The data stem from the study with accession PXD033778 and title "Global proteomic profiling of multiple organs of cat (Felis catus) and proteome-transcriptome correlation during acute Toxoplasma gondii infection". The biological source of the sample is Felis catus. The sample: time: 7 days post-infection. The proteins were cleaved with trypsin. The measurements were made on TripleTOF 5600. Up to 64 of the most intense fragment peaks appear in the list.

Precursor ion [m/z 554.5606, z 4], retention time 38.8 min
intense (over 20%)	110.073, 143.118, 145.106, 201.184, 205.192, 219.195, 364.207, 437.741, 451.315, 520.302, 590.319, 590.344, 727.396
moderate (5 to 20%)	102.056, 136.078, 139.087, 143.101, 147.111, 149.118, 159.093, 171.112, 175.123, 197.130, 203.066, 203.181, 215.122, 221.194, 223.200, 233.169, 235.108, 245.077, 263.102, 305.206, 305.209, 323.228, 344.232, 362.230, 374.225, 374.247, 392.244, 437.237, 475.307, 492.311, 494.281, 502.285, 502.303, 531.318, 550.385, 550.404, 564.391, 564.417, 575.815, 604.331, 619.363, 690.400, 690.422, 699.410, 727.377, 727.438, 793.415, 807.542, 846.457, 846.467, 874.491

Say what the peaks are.
* 451.32 = y1+
* 564.39 = y2+
* 362.23 = b1+
* 590.34 = b3+
* 727.40 = b4+
* 364.21 = b4++
* 437.74 = b5++
* 494.28 = b6++
* 575.82 = b7++
* 604.33 = b8++
* 699.41 = a4+
* 143.12 = internal GL-CO
* 171.11 = internal GL
* 203.07 = internal SD
* 245.08 = internal DE
* 102.06 = imm E
* 110.07 = imm H
* 136.08 = imm Y
* 305.21 = cleaved tag

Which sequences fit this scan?
#1 (itraq8)-GLDHFLYGLSDELK(itraq8) | firm

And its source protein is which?
Pitrilysin metalloproteinase 1 (PITRM1, A0ABI7Z466), residues 974 to 987.

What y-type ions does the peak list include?
y1 and y2.

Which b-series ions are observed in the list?
b1, b3, b4, b5, b6, b7 and b8.

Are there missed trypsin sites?
The peptide contains none.